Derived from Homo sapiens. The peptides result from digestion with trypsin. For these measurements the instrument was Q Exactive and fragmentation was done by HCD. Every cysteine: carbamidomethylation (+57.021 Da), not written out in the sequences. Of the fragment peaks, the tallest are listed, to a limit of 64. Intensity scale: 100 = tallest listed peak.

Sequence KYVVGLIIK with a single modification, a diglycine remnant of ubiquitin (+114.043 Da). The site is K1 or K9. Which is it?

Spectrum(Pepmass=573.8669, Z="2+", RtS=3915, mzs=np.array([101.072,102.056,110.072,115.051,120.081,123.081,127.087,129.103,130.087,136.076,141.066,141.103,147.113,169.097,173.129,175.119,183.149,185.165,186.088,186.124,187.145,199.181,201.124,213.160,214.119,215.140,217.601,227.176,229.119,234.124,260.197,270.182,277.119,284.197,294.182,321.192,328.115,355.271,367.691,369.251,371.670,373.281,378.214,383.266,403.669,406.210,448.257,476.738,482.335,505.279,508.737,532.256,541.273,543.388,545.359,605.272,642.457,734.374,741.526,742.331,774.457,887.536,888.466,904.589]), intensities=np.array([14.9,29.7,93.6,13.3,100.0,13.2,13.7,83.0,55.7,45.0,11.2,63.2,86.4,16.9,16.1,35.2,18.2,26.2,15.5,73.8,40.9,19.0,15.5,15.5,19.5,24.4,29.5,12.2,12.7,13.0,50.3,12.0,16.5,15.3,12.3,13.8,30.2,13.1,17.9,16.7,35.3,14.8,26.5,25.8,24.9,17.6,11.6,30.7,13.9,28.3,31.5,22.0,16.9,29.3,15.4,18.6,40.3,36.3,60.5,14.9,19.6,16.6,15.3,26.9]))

With the modification at K1, the peptide reads K[GG]YVVGLIIK. The assignment to K1 agrees with y1 at 147.113, y2 at 260.197 and y7 at 741.526, while the assignment to K9 does not.

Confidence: 0.99
Marked peaks: y1-H2O = 129.103, y1-NH3 = 130.087, imm Y = 136.076, y1 = 147.113, y2 = 260.197, internal-VGL = 270.182, internal-GLI = 284.197, y3-H2O = 355.271, internal-VVGL = 369.251, y3 = 373.281, a2 = 378.214, internal-VGLI = 383.266, b2 = 406.210, b3 = 505.279, y5 = 543.388, y6 = 642.457, y7 = 741.526, b6 = 774.457, b7 = 887.536, y8 = 904.589